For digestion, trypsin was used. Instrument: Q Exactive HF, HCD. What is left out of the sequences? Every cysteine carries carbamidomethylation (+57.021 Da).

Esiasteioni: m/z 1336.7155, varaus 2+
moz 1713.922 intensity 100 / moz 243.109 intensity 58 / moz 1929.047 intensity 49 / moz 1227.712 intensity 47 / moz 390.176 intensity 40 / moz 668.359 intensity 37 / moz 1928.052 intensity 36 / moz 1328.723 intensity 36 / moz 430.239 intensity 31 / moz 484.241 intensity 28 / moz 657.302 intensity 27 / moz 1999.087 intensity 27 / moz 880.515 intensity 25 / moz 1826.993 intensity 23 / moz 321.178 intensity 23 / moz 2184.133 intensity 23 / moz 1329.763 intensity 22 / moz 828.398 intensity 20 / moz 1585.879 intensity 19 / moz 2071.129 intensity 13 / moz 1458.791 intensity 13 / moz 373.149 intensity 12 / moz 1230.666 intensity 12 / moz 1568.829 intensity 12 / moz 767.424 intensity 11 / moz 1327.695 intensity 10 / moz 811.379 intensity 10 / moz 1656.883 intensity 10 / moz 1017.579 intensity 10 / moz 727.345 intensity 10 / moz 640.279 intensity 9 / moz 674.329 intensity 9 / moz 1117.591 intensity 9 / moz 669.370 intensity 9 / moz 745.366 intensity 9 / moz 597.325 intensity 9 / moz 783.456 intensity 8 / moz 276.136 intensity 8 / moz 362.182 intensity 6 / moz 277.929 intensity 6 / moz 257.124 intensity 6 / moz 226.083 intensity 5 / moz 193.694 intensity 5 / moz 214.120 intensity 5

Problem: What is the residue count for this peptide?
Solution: Residues: 26.

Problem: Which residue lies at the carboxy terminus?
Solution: Residue: lysine (K).

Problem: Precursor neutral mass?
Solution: Neutral mass: 2671.416 Da; formula: (m/z − 1.00728) × 2.

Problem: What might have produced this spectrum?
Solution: NGAFVNAATLGAQETPLHLVALYSSK
Assignment confidence: 0.90

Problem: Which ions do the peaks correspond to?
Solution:
214.120,internal-VN
226.083,b(3)-NH3
243.109,b(3)
257.124,internal-NAA
276.136,internal-GAF
321.178,y(3)
362.182,a(4)
373.149,b(4)-NH3
390.176,b(4)
484.241,y(4)
597.325,y(5)
657.302,b(7)-NH3
668.359,y(6)
674.329,b(7)
727.345,b(8)-H2O
745.366,b(8)
767.424,y(7)
828.398,b(9)-H2O
880.515,y(8)
1017.579,y(9)
1227.712,y(11)
1327.695,precursor-H2O^2+
1568.829,y(14)-NH3
1585.879,y(14)
1656.883,y(15)
1713.922,y(16)
1826.993,y(17)
1928.052,y(18)
1929.047,y(18) iso1
1999.087,y(19)

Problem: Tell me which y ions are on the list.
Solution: y3, y4, y5, y6, y7, y8, y9, y11, y14, y15, y16, y17, y18 and y19.

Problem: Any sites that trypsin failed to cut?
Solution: Count: 0.

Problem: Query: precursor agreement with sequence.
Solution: The calculated value is m/z 1336.7058, and the resulting error is +7.3 ppm.

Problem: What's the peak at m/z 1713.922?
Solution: m/z 1713.922 is assigned as y(16), that is, the last 16 residues (GAQETPLHLVALYSSK), charge 1+.